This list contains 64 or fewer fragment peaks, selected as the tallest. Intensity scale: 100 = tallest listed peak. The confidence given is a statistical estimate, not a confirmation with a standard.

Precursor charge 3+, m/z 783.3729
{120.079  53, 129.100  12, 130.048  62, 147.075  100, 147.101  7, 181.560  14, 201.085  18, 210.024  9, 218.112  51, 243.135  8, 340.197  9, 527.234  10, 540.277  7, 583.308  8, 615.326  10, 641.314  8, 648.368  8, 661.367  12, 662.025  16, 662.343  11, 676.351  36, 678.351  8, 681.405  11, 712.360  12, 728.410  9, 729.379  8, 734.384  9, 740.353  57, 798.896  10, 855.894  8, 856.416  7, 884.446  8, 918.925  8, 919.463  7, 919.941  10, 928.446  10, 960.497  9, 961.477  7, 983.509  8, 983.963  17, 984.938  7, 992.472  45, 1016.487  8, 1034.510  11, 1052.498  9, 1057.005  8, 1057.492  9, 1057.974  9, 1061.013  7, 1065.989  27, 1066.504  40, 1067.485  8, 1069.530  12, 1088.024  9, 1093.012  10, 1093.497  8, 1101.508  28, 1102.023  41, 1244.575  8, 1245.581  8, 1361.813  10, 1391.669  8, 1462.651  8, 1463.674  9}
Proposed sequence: GKGM(ox)HGGVPGGKQFIENGSEFAQ - 0.90
PTMs: oxidation on M4
Theoretical neutral mass: 2347.1015 Da
Explained intensity: 57%
Bond coverage: 9 of 22
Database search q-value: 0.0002
Protein match: Extracellular glycoprotein lacritin (LACRT, Q9GZZ8)
Position in protein: 103-125
Protein's organism: Homo sapiens
Precursor neutral mass: 2347.097 Da
Order taken from the database: G1-H5, G6-V8, P9-K12, Q13-I15, N17-G18, S19-E20
Matched peaks:
y(1) +Q 147.075
y(2) +A 218.112
b(5) 527.234
b(8) +GGV 740.353
b(12)²⁺ 540.277
b(15)²⁺ +QFI 734.384
b(16)²⁺ +E 798.896
b(18)²⁺ +NG 884.446
b(20)²⁺ +SE 992.472
b(21)²⁺ +F 1065.989
b(22)²⁺ +A 1101.508
y(1)-NH3 130.048
y(2)-NH3 201.085
b(8)-CH4SO 676.351
b(19)-H2O²⁺ 918.925
b(20)-NH3²⁺ 983.963
b(21)-H2O²⁺ 1057.005
b(21)-NH3²⁺ 1057.492
b(22)-NH3²⁺ 1093.012
internal PGGK 340.197
internal PGGKQF 615.326
imm(F) 120.079

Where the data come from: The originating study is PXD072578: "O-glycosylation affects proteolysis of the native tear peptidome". Origin (species): Homo sapiens. Conditions of this sample: material: tear fluid; extract: endogenous peptides (10 kDa filtrate). The experiment did not involve protease digestion of the sample. MS instrument: Orbitrap Eclipse | fragmentation: HCD.